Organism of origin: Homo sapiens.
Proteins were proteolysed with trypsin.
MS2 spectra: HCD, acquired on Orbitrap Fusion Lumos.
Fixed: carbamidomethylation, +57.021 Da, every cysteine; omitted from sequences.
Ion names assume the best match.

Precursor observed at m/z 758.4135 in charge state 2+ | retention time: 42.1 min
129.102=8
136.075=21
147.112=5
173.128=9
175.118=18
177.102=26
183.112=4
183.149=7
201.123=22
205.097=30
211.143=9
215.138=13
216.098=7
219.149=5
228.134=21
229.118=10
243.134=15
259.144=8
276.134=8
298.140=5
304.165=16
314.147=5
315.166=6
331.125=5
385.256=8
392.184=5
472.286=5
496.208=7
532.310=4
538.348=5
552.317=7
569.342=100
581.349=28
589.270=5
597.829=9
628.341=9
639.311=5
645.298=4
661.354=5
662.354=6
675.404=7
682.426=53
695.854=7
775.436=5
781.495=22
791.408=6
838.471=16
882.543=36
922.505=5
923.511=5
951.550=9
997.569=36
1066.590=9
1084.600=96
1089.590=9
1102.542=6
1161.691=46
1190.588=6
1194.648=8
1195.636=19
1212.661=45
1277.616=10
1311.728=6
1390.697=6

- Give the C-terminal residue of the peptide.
  Arginine, written R.

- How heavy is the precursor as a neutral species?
  The expression (m/z − 1.00728) × 2 evaluates to 1514.812 Da.

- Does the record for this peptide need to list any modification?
  Modifications to report: none.

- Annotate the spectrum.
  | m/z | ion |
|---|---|
| 175.12 | y1 +R |
| 385.26 | y3 +PI |
| 472.29 | y4 +S |
| 569.34 | y5 +P |
| 682.43 | y6 +L |
| 781.50 | y7 +V |
| 882.54 | y8 +T |
| 997.57 | y9 +D |
| 1084.60 | y10 +S |
| 1212.66 | y11 +Q |
| 1311.73 | y12 +V |
| 205.10 | b2 +GF |
| 304.17 | b3 +V |
| 552.32 | y5-17 |
| 1066.59 | y10-18 |
| 1194.65 | y11-18 |
| 1195.64 | y11-17 |
| 597.83 | y11-18^2 |
| 177.10 | a2 |
| 173.13 | int(TV-28) |
| 183.11 | int(TV-18) |
| 183.15 | int(LP-28) |
| 201.12 | int(TV) |
| 211.14 | int(LP) |
| 216.10 | int(QS) |
| 228.13 | int(VQ) |
| 315.17 | int(VQS) |
| 331.13 | int(QSD) |

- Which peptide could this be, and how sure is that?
  GFVQSDTVLPSPIR
Certainty: confident, 99%

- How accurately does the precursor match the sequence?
  Calc. m/z 758.4119, error +2.1 ppm.